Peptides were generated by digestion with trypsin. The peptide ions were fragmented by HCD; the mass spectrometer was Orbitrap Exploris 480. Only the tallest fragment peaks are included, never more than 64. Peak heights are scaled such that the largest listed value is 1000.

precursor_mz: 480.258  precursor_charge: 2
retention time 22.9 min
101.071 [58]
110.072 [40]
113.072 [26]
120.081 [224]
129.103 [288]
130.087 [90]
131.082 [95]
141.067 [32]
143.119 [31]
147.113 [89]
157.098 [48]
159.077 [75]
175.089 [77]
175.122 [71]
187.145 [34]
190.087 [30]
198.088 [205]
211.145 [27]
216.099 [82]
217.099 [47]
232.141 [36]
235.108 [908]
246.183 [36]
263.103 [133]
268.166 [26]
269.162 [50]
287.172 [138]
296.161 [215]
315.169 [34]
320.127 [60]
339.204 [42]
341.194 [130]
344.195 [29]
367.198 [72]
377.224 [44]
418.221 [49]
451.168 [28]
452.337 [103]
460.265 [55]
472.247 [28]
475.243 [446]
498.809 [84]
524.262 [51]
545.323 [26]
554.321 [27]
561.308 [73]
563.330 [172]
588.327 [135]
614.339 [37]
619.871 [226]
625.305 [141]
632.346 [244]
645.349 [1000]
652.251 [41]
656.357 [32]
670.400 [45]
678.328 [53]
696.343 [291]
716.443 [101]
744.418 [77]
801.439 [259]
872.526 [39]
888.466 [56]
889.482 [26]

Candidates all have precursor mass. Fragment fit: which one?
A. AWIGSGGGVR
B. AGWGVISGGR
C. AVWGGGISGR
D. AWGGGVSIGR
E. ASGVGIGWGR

E
The b and y ion matches total 2 for A, 3 for B, 3 for C, 3 for D and 12 for E.

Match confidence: firm, 99%
Interpreted peaks:
645.349: y6
475.243: y4
801.439: y8
198.088: b3-H2O
287.172: a4
588.327: y5
131.082: a2
216.099: b3
744.418: y7
159.077: b2
175.122: y1
888.466: y9
418.221: y3
232.141: y2
315.169: b4
141.067: b2-H2O